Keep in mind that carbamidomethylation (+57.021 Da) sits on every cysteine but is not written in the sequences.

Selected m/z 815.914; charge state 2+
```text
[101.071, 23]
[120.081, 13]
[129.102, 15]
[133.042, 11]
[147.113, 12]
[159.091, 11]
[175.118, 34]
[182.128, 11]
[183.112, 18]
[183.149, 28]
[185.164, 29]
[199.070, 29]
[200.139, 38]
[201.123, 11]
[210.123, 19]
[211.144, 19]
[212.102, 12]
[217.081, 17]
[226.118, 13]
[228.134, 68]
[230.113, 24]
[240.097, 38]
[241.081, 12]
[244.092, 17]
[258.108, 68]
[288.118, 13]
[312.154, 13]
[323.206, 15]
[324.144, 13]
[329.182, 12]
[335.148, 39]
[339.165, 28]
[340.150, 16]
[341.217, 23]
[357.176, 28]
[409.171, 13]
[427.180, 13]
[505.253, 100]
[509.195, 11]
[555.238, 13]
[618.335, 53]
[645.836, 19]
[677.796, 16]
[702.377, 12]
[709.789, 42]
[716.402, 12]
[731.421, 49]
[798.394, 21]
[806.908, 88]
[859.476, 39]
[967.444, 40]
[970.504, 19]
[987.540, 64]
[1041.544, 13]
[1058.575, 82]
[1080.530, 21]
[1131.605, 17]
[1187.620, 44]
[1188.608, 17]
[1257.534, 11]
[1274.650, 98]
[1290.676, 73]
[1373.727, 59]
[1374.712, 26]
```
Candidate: QEVSEAQQLLGICR
Confidence: 99%
Modified residues: only the fixed ones
Matched intensity: 60%
Neutral mass: 1629.813 Da
Peak labels: 101.071 -> a(1); 133.042 -> imm(C(cam)); 175.118 -> y(1); 199.070 -> SE-H2O internal; 217.081 -> SE internal; 230.113 -> a(2); 240.097 -> b(2)-H2O; 241.081 -> b(2)-NH3; 258.108 -> b(2); 288.118 -> SEA internal; 329.182 -> a(3); 335.148 -> y(2); 339.165 -> b(3)-H2O; 340.150 -> b(3)-NH3; 357.176 -> b(3); 427.180 -> b(4)-NH3; 505.253 -> y(4); 555.238 -> b(5)-H2O; 618.335 -> y(5); 731.421 -> y(6); 806.908 -> precursor-H2O++; 859.476 -> y(7); 970.504 -> y(8)-NH3; 987.540 -> y(8); 1041.544 -> y(9)-NH3; 1058.575 -> y(9); 1187.620 -> y(10); 1274.650 -> y(11); 1373.727 -> y(12)

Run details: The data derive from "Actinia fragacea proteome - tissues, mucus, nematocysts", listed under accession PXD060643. The specimen is from Actinia fragacea. Recorded for this sample: material: nematocysts; extract: SDT buffer protein extract, trypsin digest. The digest was prepared with trypsin. These spectra were measured on Q Exactive HF.